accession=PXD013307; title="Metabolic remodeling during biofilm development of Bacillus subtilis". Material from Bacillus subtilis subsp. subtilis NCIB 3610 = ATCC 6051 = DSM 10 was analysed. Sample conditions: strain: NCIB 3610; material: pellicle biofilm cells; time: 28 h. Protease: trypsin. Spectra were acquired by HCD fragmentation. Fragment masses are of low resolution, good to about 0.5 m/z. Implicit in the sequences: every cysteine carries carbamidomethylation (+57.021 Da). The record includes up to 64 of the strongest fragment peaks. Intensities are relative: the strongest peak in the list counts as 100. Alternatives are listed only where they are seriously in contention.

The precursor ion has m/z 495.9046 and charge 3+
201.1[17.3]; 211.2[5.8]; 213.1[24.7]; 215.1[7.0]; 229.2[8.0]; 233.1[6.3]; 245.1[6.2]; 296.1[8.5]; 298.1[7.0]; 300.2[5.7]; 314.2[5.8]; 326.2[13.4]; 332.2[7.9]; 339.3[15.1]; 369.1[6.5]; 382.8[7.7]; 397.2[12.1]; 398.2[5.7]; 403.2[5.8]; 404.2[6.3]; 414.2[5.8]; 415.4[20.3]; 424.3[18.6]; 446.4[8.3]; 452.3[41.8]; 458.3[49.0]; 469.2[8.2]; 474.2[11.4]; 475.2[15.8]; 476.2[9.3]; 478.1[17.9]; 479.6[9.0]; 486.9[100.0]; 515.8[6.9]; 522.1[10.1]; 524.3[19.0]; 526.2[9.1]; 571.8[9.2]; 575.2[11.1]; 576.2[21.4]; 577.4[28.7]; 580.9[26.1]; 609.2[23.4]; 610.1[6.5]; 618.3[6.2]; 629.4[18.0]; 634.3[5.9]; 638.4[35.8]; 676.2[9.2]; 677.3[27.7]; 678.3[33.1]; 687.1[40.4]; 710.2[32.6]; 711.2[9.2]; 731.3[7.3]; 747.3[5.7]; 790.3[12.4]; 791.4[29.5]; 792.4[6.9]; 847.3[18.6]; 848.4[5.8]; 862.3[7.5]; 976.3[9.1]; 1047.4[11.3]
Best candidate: LPDIAEHTSSMER
Posterior probability: 0.99
Molecular formula: C61H100N18O23S | Calculated monoisotopic mass: 1484.6929 Da | Mass error: -0.7 ppm | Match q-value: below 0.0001 | Protein match: Ribonuclease R (rnr, O32231) | Organism: Bacillus subtilis | Stretches of unproven order: M11-R13
Explained peaks: 211.2 -> b(2), 298.1 -> a(3), 326.2 -> b(3), 424.3 -> y(7)^2+, 458.3 -> y(12)^3+, 522.1 -> y(4), 524.3 -> y(9)^2+, 526.2 -> b(10)^2+, 571.8 -> y(10)-H2O^2+, 580.9 -> y(10)^2+, 609.2 -> y(5), 610.1 -> y(5) M+1, 629.4 -> y(11)-H2O^2+, 638.4 -> y(11)^2+, 687.1 -> y(12)^2+, 710.2 -> y(6), 711.2 -> y(6) M+1, 847.3 -> y(7), 848.4 -> y(7) M+1, 976.3 -> y(8), 1047.4 -> y(9)